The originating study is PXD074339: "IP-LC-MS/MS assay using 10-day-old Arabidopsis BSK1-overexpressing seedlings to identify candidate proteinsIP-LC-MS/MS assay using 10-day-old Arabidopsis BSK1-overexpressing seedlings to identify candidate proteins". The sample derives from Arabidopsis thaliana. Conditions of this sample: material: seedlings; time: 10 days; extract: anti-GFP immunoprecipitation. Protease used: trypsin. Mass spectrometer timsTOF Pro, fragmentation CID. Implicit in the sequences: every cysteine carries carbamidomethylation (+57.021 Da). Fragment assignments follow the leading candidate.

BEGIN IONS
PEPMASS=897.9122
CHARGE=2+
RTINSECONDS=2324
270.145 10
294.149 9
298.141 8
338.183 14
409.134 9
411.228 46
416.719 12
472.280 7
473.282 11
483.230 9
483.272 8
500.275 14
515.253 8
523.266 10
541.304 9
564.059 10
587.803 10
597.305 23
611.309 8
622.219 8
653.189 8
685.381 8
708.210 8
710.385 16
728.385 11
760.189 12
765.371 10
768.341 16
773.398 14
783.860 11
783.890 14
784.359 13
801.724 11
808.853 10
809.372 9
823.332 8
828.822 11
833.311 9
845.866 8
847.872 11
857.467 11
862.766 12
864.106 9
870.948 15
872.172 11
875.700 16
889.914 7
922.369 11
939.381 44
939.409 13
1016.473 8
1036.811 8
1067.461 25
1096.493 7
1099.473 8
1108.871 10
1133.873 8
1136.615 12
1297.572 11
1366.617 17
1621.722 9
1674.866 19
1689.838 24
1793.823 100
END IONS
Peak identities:
338.183  y2 +YR
523.266  y4 +NA
939.381  y8
783.860  y14²⁺
500.275  b5
728.385  b7 +DL
922.369  y8-NH3
298.141  b3-H2O
411.228  b4-H2O
710.385  b7-H2O
472.280  a5
784.359  y14²⁺ isotope
Sequences that fit:
1. EVSLADLQGDEDNAYR (prob. 90%)
Mods: none
Monoisotopic mass: 1793.8068 Da
Intensity explained: 23%
Backbone bonds with an ion: 6 of 15
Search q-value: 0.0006
Source protein: Small ribosomal subunit protein eS1z (RPS3AA, Q9CAV0)
Species: Arabidopsis thaliana
Observed mass: 1793.810 Da
Cleavage: one end was not made by the enzyme